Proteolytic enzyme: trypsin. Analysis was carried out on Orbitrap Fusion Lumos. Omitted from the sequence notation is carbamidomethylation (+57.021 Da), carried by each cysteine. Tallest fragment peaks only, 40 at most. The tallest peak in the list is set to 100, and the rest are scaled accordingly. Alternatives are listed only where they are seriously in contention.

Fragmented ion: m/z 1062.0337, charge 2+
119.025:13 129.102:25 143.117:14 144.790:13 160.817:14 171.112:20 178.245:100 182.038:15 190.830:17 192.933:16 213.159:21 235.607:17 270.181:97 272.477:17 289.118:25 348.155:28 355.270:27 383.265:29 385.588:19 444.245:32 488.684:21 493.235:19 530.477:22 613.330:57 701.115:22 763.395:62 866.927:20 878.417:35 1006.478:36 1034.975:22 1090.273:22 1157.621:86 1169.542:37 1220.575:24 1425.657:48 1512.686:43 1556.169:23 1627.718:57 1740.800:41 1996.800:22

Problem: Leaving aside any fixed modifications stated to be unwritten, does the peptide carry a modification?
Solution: No, nothing to report.

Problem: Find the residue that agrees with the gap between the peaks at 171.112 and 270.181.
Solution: Spacing 99.069 -> valine (V), residue mass 99.068.

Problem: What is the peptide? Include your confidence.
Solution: GLVLIDSGAQYQDGTTDITR (0.99)

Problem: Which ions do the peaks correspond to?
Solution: 143.117 is a2; 171.112 is b2; 213.159 is int LV; 270.181 is b3; 355.270 is a4; 383.265 is b4; 763.395 is y7; 878.417 is y8; 1006.478 is y9; 1169.542 is y10; 1425.657 is y13; 1512.686 is y14; 1627.718 is y15; 1740.800 is y16

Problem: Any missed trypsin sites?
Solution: The peptide contains none.